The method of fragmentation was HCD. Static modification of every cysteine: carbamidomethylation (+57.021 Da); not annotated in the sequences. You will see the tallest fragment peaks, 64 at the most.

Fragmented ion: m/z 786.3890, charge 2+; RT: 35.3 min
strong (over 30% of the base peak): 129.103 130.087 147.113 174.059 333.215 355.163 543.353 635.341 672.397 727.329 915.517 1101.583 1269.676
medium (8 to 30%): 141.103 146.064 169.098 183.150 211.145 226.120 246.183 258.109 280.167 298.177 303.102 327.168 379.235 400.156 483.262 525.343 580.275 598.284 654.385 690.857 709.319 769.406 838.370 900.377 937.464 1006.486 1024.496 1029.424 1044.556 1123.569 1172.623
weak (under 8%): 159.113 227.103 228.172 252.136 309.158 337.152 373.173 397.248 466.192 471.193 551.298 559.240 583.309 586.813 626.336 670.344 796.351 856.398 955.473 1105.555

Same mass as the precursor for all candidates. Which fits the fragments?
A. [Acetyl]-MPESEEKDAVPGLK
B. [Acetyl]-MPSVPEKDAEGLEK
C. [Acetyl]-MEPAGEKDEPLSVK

C
Number of matched b and y ions: 5 for A, 2 for B and 19 for C.

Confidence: very strong, 99%
Ion assignments: 147.11: y1; 246.18: y2; 333.22: y3; 543.35: y5; 672.40: y6; 915.52: y8; 1044.56: y9; 1101.58: y10; 551.30: y10++; 1172.62: y11; 586.81: y11++; 1269.68: y12; 635.34: y12++; 174.06: b1; 303.10: b2; 400.16: b3; 471.19: b4; 900.38: b8; 1029.42: b9; 129.10: y1-H2O; 130.09: y1-NH3; 228.17: y2-H2O; 525.34: y5-H2O; 654.39: y6-H2O; 769.41: y7-H2O; 626.34: y12-H2O++; 690.86: y13-H2O++; 146.06: a1; 141.10: PA-CO internal; 169.10: PA internal; 183.15: PL-CO internal; 211.15: PL internal; 226.12: PAG internal; 227.10: EP internal; 258.11: AGE internal; 280.17: PLS-H2O internal; 298.18: PLS internal; 355.16: EPAG internal; 373.17: EKD internal; 397.25: PLSV internal; 483.26: PAGEK internal; 598.28: PAGEKD internal